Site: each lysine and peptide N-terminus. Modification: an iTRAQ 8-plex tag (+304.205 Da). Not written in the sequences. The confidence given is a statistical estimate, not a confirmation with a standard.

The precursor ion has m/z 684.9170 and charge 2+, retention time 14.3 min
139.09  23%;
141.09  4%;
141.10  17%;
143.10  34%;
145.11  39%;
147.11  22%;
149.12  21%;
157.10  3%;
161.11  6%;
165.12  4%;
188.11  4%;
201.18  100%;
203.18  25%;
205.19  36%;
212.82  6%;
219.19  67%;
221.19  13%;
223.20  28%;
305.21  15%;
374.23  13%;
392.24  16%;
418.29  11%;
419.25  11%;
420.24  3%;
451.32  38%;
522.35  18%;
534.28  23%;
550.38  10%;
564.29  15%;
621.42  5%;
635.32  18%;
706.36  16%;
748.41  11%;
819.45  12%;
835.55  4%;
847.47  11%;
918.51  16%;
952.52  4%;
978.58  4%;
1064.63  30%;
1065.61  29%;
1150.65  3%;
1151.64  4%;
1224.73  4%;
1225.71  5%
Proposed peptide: NDTIVAK
Confidence in the match: near certain
Precursor error: -2.9 ppm
Matched intensity: 21%
Bond coverage: 6 of 6
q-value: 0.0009
Protein: 40S ribosomal protein S21 (A0A3Q1EIM8)
Location: 75-81
Species: Acanthochromis polyacanthus
Residues the ladder does not order: none
Ions assigned:
ion	m/z
cleaved tag	305.21
b1	419.25
y1	451.32
y2	522.35
b2	534.28
y3	621.42
b3	635.32
b4	748.41
y5	835.55
b5	847.47
b6	918.51

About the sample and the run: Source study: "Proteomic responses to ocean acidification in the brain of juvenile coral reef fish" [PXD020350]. The sample analysed here came from Acanthochromis polyacanthus. Whole brain proteins from AllPrep flow-through, acetone precipitated, urea lysis, trypsin digestion, Sep-Pak desalting, iTRAQ 8-plex labelling of pooled samples, SCX fractionation into 15 fractions, nanoLC-MS/MS on Q Exactive HF, positive mode, top-10 HCD, three technical replicates. The sample: material: whole brain; time: juvenile, 5 weeks old; extract: protein, tryptic peptides, SCX fractionated; mixed channels: control and elevated CO2 (short-term, long-term, inter-generational) for sensitive and tolerant parental phenotypes. For digestion, trypsin was used. The data come from Q Exactive HF.